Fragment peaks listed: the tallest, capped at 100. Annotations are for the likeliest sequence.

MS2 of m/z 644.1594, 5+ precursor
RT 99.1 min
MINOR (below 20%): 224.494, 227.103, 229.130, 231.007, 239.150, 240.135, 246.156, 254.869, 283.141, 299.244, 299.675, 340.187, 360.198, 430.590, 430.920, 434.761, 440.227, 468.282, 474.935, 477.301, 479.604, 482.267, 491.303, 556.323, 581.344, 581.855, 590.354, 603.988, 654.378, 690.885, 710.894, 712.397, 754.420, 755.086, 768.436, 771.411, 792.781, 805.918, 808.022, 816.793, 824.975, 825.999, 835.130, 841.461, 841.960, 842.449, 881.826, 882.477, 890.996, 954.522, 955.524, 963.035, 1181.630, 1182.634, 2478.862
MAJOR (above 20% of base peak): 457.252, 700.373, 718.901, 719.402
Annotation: [(719.40, "b14++ isotope"), (718.90, "b14++"), (479.60, "b14+++"), (768.44, "b15++"), (841.96, "b16++"), (891.00, "y17++"), (841.46, "y16++"), (882.48, "b8+"), (710.89, "y13++"), (340.19, "y5++"), (482.27, "y8++")]
Candidate peptides:
#1 THVAAVFRDAVGVLVFGGVALSSRGALYVER | 60%
#2 anything else | 40%

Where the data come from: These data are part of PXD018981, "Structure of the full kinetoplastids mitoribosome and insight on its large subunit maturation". Species in the dataset: Leishmania tarentolae and Trypanosoma cruzi cruzi. The sample was digested using trypsin. Measured on Q Exactive.